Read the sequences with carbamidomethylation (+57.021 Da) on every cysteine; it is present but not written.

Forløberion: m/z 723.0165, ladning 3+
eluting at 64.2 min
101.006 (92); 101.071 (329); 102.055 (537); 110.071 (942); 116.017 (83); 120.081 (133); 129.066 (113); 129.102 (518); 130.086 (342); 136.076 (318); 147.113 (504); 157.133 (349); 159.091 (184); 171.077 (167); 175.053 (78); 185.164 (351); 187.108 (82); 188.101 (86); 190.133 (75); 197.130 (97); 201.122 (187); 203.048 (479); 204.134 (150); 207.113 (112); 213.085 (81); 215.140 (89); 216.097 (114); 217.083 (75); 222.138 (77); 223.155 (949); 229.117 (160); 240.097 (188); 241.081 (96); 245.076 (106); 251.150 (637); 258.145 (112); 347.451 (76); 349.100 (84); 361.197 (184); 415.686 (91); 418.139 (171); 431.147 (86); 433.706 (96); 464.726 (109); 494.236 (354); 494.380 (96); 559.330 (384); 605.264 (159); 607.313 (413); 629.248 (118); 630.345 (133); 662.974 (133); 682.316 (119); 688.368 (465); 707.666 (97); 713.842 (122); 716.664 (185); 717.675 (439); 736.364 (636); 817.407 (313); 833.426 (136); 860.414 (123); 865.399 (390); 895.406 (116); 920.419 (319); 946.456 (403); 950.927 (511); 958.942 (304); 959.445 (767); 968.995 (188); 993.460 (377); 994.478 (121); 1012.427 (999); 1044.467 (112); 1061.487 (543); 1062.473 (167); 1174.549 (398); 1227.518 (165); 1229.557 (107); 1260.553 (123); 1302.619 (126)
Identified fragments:
  101.071 imm. Q
  102.055 imm. E
  110.071 imm. H
  129.066 GA internal
  129.102 y1-H2O
  130.086 y1-NH3
  147.113 y1
  201.122 DL-CO internal
  217.083 DE-CO internal
  223.155 a2
  229.117 DL internal
  245.076 DE internal
  251.150 b2
  258.145 y2-NH3
  361.197 b3-H2O
  464.726 y8-H2O 2+
  494.236 b4
  559.330 y5
  607.313 b5
  688.368 y6
  736.364 b6
  817.407 y7
  865.399 b7
  946.456 y8
  958.942 y16 2+
  993.460 b8
  1044.467 y9-NH3
  1061.487 y9
  1174.549 y10
  1302.619 y11
Likeliest peptide: HIQDLEEQLDEEEGARQK [0.99]
Modified residues: none; Chemical formula: C89H143N27O36; Theoretical neutral mass: 2166.0189 Da; Precursor error: +4.0 ppm; Backbone bonds with an ion: 12 of 17; From protein: Myosin-10 (MYH10, P35580); Neutral mass: 2166.028 Da

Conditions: Organism of origin: Homo sapiens. Sample details: method: Q Exactive, LC-MS/MS. Ion dissociation was performed by HCD.